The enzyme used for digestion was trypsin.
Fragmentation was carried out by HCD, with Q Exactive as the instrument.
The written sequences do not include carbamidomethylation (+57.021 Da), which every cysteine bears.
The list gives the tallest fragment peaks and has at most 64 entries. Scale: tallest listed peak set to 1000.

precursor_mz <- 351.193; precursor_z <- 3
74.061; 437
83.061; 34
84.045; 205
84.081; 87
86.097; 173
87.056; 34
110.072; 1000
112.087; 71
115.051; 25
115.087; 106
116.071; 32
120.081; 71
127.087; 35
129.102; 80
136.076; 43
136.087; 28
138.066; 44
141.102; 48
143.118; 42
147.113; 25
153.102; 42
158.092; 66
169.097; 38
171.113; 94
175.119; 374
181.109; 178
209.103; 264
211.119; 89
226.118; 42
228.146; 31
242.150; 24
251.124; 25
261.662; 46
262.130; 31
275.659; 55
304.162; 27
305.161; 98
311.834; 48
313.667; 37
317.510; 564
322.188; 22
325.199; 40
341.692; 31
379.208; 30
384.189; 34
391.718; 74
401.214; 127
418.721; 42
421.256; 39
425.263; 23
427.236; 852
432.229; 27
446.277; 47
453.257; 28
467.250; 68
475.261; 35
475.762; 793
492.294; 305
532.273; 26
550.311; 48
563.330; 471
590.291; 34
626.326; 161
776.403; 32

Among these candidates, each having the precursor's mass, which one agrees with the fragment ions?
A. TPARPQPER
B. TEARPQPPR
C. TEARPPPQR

Chosen: A (TPARPQPER). Number of matched b and y ions: 8 for A, 2 for B and 2 for C.

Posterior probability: 99%
Annotated peaks: 74.061 -> a1 | 84.045 -> E-H2O immonium | 112.087 -> R-NH3 immonium | 158.092 -> y1-NH3 | 171.113 -> a2 | 175.119 -> y1 | 242.150 -> a3 | 304.162 -> y2 | 313.667 -> y5++ | 317.510 -> y8+++ | 325.199 -> int. PAR | 384.189 -> y3-NH3 | 391.718 -> y6++ | 401.214 -> y3 | 418.721 -> y7-NH3++ | 427.236 -> y7++ | 453.257 -> int. ARPQ | 467.250 -> y8-NH3++ | 475.762 -> y8++ | 550.311 -> int. PARPQ | 626.326 -> y5